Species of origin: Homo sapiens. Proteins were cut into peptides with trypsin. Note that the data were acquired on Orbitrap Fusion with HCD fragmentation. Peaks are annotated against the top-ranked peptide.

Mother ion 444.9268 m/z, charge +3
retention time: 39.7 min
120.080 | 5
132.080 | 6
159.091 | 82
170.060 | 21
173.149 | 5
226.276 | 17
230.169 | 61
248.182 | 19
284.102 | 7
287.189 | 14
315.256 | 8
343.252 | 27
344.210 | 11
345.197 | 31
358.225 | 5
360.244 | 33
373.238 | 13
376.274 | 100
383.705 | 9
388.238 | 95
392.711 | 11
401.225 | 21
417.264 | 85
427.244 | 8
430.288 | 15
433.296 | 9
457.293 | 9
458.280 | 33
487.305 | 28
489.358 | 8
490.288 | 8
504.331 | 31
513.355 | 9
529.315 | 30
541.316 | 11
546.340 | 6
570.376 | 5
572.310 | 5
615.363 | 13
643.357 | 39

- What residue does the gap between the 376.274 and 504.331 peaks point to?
  Observed 128.057, residue mass 128.059, matched to glutamine (Q).

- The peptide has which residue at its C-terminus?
  Lysine [K].

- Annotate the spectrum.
  y1 (376.27) | y2 (504.33) | b1 (345.20) | b2 (458.28) | b3 (529.32) | b4 (643.36) | y2-NH3 (487.31) | a2 (430.29) | a4 (615.36) | imm W (159.09) | whole tag (230.17)

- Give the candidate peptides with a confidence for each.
  1. [TMT6plex]-DIANWQK[TMT6plex] (confidence 98%)

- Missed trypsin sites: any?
  The peptide contains none.

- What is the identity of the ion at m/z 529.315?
  That peak, m/z 529.315, is b3: the first 3 residues (DIA), charge 1+.

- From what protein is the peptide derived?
  Pre-mRNA-processing factor 6 (PRPF6, O94906), residues 918 to 924.

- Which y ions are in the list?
  y1 and y2.